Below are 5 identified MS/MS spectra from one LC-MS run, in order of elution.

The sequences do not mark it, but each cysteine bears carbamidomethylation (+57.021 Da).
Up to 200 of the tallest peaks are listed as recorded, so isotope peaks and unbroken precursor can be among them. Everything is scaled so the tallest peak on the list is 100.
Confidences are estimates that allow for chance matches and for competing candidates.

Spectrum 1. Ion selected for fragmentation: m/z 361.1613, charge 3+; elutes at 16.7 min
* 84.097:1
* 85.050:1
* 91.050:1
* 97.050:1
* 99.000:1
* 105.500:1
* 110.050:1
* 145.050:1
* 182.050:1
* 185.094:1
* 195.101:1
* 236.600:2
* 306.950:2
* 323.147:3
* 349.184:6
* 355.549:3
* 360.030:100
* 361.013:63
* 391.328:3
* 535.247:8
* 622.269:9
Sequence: AGHGHSADSSR (90%)
Peak labels:
b4: 323.147
y3: 349.184
y5: 535.247
y6: 622.269

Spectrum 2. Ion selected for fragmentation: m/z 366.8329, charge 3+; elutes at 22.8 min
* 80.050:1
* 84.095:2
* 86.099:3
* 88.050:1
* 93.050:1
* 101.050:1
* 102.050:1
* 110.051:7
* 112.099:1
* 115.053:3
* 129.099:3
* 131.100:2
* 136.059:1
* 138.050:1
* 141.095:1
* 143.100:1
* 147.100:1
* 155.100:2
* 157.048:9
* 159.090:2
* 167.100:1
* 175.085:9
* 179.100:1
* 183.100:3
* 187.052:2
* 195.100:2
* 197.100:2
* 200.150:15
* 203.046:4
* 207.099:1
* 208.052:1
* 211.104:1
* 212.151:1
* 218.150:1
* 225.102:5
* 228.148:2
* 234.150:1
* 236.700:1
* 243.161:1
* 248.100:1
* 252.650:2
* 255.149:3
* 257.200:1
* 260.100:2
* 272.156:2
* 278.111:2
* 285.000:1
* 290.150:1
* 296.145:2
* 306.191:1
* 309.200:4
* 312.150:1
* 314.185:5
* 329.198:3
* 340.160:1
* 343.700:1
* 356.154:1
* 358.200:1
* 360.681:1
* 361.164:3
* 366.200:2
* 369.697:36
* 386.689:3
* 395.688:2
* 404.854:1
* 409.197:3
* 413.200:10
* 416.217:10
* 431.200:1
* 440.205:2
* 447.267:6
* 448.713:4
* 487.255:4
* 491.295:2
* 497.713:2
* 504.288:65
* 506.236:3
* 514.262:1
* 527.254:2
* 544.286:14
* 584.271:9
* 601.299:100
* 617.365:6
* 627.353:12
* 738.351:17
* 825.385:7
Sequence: SDASHGQSGPR (99%)
Peak labels:
y2-NH3: 255.149
b6++: 278.111
y3: 329.198
y7-H2O++: 360.681
p-NH3+++: 361.164
y8++: 413.200
y4: 416.217
y9-NH3++: 440.205
y9++: 448.713
y10-NH3++: 497.713
y10++: 506.236
y5-NH3: 527.254
y5: 544.286
y6-NH3: 584.271
y6: 601.299
y7: 738.351
y8: 825.385

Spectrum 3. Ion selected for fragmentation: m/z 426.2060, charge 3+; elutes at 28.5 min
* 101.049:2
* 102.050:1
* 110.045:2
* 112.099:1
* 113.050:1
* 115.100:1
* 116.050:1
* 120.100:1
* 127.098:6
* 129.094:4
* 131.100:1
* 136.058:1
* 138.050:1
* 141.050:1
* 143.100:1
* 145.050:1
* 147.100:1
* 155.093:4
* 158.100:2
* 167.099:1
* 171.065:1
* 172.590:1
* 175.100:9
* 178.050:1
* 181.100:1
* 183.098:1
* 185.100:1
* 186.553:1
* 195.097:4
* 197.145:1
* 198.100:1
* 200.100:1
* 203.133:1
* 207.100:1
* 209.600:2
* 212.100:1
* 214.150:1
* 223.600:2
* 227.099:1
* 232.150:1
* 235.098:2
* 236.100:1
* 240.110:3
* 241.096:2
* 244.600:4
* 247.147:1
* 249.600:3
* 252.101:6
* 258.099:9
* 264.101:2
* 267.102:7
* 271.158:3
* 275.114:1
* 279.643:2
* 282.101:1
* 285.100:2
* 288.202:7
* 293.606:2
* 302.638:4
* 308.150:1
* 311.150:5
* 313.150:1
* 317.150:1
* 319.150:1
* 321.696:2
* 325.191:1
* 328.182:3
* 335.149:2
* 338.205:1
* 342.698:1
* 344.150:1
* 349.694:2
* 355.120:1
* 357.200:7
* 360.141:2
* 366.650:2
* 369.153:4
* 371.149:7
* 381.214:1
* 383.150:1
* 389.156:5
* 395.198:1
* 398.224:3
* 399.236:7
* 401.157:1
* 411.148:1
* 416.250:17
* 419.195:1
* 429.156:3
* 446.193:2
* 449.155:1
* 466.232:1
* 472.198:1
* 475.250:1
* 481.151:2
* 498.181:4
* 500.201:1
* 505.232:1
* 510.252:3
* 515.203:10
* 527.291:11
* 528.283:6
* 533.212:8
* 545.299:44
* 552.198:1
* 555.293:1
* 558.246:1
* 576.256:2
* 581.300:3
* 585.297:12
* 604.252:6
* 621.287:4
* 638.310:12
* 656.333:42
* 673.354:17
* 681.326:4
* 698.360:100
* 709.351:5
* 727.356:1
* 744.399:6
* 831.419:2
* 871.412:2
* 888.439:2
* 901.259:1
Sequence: NHHGSAQEQLR (99%)
Peak labels:
b4++: 223.600
y2: 288.202
b6++: 302.638
y5-H2O++: 328.182
b3-H2O: 371.149
y3-NH3: 399.236
y3: 416.250
b4-NH3: 429.156
b4: 446.193
b5-H2O: 515.203
y4-H2O: 527.291
y4-NH3: 528.283
b5: 533.212
y4: 545.299
a6: 576.256
b6: 604.252
y5-NH3: 656.333
y5: 673.354
y6-NH3: 727.356
y6: 744.399
y7: 831.419
y8-NH3: 871.412
y8: 888.439

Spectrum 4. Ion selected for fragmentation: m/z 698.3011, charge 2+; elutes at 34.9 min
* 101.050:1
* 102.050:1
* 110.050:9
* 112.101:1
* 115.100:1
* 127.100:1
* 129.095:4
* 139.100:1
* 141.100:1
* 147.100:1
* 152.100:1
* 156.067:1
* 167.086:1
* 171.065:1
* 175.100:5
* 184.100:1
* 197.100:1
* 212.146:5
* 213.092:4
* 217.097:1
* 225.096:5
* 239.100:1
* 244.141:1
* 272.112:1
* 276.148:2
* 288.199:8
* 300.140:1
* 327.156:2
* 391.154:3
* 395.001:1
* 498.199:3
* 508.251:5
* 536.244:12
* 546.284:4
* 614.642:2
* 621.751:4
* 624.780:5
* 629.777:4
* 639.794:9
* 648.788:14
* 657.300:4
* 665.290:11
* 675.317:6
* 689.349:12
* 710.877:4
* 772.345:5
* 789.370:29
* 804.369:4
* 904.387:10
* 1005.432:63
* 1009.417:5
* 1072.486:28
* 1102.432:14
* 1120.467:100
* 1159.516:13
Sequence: M(ox)KDTDNEEEIR (99%)
Peak labels:
y2: 288.199
b3: 391.154
y4: 546.284
y10++: 624.780
y5-H2O: 657.300
y5: 675.317
y6-NH3: 772.345
y6: 789.370
y7: 904.387
y8: 1005.432
y9-H2O: 1102.432
y9: 1120.467

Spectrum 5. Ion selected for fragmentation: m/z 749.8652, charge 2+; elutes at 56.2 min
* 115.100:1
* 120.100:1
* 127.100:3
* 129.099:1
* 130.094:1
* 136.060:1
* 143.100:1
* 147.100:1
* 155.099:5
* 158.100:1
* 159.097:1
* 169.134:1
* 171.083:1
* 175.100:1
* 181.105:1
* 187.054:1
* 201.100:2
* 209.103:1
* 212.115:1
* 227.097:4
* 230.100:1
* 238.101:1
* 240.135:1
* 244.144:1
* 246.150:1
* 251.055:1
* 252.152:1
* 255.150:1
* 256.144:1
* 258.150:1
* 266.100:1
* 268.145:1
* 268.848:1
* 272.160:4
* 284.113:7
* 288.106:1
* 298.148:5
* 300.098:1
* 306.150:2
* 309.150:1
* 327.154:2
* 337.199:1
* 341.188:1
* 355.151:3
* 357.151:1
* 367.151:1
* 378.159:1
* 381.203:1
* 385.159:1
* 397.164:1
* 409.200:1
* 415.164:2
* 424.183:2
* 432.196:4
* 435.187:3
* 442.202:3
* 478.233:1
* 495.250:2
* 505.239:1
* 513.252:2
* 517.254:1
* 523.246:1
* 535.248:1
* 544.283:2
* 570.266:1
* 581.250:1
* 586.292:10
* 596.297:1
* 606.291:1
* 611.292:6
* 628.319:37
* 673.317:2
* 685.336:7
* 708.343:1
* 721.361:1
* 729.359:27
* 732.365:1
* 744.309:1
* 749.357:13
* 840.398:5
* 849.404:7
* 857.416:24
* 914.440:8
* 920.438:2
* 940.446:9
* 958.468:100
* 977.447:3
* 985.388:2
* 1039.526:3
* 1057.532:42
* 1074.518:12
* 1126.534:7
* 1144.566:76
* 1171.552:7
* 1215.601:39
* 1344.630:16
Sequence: GPEASVTQTPVCPR (99%)
Peak labels:
b4: 355.151
y3-NH3: 415.164
b5-H2O: 424.183
y3: 432.196
y4-H2O: 513.252
b6-H2O: 523.246
y5-NH3: 611.292
y5: 628.319
y13++: 721.361
y6: 729.359
y7-NH3: 840.398
y7: 857.416
y8-H2O: 940.446
y8: 958.468
y9-H2O: 1039.526
y9: 1057.532
y10-H2O: 1126.534
y10: 1144.566
y11: 1215.601
y12: 1344.630

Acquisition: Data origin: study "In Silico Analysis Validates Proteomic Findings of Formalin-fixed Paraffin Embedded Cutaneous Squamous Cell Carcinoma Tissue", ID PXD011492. This sample is of Homo sapiens origin. Sample conditions: material: skin tissue, formalin-fixed paraffin-embedded, laser-capture microdissected; clinical group: normal skin. Enzyme used for proteolysis: trypsin. The instrument used was LTQ Orbitrap.